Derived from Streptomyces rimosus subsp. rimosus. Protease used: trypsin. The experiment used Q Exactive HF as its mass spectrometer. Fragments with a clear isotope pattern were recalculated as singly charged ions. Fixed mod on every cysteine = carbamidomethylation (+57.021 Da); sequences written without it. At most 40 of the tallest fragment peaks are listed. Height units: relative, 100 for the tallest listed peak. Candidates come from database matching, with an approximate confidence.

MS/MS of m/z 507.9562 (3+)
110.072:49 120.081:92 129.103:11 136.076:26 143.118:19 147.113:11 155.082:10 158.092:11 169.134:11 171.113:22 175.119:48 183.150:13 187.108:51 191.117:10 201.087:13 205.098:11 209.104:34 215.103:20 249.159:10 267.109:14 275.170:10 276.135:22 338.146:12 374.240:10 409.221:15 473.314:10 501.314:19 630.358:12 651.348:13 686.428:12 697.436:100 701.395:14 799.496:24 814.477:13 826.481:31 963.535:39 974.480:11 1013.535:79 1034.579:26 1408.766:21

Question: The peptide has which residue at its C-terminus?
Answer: Arginine, written R.

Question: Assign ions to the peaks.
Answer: 110.072 imm. H | 120.081 imm. F | 143.118 a2 | 158.092 y1-NH3 | 171.113 b2 | 175.119 y1 | 205.098 int GF | 209.104 int AH | 267.109 int HE | 276.135 int GFA | 338.146 int AHE | 501.314 y5 | 697.436 y7 | 826.481 y8 | 963.535 y9 | 1034.579 y10 | 1408.766 y14

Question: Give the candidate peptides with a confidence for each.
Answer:
- IGFAVAHEPVAAALR [99%]